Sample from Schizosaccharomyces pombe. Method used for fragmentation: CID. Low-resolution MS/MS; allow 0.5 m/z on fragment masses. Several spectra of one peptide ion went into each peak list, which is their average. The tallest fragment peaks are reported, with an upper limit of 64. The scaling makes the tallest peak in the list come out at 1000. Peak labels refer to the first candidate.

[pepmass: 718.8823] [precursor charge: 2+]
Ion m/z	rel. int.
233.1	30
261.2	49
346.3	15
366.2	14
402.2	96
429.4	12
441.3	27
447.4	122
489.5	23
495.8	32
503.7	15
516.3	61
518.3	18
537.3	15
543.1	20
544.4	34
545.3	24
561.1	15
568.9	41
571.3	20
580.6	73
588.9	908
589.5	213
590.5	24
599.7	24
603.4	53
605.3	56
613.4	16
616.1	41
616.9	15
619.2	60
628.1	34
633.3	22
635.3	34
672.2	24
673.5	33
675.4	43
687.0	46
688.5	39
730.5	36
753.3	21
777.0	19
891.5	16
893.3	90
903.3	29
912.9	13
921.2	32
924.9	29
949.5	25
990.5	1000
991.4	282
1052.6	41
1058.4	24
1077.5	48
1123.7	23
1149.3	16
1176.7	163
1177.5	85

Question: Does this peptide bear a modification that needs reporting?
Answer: No modification to report.

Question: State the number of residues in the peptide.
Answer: 11 residues.

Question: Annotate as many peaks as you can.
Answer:
y6 730.5
y7 893.3
y8 990.5
y8 2+ 495.8
y9 1176.7
y9 2+ 588.9
b2 261.2
b4 544.4
a2 233.1
b3 or y7 2+ 447.4
y8 M+1 991.4
y9 M+1 1177.5

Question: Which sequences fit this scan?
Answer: LFWPYDVDIIR (almost certain, 99%)

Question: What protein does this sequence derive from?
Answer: Phospholipid-transporting ATPase dnf2 (dnf2, Q09891), residues 1284 to 1294.

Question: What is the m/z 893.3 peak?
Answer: At m/z 893.3: y7, corresponding to the last 7 residues (YDVDIIR), charge 1+.

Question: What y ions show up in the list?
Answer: y6, y7, y8 and y9.